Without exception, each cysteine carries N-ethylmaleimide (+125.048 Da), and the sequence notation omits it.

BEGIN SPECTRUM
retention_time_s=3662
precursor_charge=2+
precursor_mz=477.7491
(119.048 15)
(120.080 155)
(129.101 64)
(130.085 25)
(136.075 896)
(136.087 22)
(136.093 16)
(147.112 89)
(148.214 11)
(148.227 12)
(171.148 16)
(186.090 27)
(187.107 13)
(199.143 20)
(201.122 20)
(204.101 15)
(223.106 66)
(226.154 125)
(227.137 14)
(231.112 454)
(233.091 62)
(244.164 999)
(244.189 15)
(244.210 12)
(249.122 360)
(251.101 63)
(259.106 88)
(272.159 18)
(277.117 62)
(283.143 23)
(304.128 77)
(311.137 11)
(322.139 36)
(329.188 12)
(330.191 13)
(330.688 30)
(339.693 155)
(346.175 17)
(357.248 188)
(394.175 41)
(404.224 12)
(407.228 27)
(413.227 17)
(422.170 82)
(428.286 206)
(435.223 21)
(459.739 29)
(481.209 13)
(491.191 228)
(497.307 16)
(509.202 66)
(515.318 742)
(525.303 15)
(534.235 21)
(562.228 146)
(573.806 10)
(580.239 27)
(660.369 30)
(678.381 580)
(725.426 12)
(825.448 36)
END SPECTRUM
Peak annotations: 147.112 = y1+ +K, 244.164 = y2+ +P, 357.248 = y3+ +L, 428.286 = y4+ +A, 515.318 = y5+ +S, 678.381 = y6+ +Y, 339.693 = y6++, 825.448 = y7+ +F, 413.227 = y7++, 277.117 = b2+ +EF, 129.101 = y1-H2O+, 130.085 = y1-NH3+, 226.154 = y2-H2O+, 227.137 = y2-NH3+, 497.307 = y5-H2O+, 660.369 = y6-H2O+, 330.688 = y6-H2O++, 404.224 = y7-H2O++, 259.106 = b2-H2O+, 422.170 = b3-H2O+, 509.202 = b4-H2O+, 580.239 = b5-H2O+, 249.122 = a2+, 223.106 = internal-YS-CO, 233.091 = internal-YS-H2O, 251.101 = internal-YS, 272.159 = internal-SAL, 283.143 = internal-FY-CO, 304.128 = internal-YSA-H2O, 311.137 = internal-FY, 322.139 = internal-YSA, 435.223 = internal-YSAL, 120.080 = imm F, 136.075 = imm Y
Peptide: EFYSALPK - 99%
PTMs: none
Elemental formula: C46H67N9O13
Monoisotopic mass: 953.4858 Da
Mass error: -2.3 ppm
Matched intensity: 81%
Bonds covered: 7 of 7
Precursor neutral mass: 953.484 Da
Peptide ends: one end was not made by the enzyme

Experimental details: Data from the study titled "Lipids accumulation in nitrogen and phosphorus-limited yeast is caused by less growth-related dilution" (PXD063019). Species listed for the study: Yarrowia lipolytica and Rhodotorula toruloides. The sample: strain: IFO0880; material: cells; method: label-free data-dependent acquisition, Orbitrap Fusion Lumos. Digestion of the proteins employed trypsin. Which fragmentation method? HCD.